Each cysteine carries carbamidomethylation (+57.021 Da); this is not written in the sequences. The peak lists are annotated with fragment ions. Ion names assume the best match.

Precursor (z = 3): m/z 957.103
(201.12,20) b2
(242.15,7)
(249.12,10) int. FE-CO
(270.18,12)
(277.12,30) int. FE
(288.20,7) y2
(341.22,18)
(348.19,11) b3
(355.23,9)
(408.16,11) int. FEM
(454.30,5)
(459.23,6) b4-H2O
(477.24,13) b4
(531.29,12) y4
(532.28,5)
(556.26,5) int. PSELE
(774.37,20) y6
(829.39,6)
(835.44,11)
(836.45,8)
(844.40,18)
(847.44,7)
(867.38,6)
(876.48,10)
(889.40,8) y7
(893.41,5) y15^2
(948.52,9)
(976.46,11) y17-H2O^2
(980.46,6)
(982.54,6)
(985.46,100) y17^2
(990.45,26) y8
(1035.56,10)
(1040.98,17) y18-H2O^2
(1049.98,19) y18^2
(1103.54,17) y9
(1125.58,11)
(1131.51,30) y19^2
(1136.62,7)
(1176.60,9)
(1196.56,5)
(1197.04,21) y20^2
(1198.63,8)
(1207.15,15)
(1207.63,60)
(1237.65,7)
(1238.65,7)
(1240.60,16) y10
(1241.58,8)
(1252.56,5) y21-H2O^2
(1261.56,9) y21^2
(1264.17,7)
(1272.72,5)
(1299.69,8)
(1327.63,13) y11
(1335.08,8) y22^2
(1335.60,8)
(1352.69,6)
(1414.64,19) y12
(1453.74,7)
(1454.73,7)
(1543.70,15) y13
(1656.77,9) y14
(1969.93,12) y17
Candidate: SIFEMYEPSELESSHLTDQDNEIR
Probability correct: 0.99
Explained intensity: 60%
Bond coverage: 18 of 23
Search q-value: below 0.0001
Protein match: Transcription elongation factor SPT6 (SUPT6H, Q7KZ85)
Protein positions: 267-290
Measured neutral mass: 2868.287 Da
Residues the ladder does not order: S1-I2, P8-S9, Q19-D20, N21-E22, I23-R24

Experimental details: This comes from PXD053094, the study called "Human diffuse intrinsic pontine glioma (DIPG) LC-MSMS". This one is from Homo sapiens. Whole-cell lysates of DIPG cells immunoprecipitated with anti-Flag affinity gel, eluates run on SDS-PAGE, Coomassie-stained bands excised, in-gel digested and analysed by LC-MS/MS on a Q Exactive HF; database search against human UniProt at 1% FDR. The sample: material: anti-Flag immunoprecipitate from whole-cell lysate; extract: Flag affinity pull-down, SDS-PAGE gel bands. Proteolytic enzyme: trypsin. How were the spectra acquired? On Q Exactive HF, using HCD.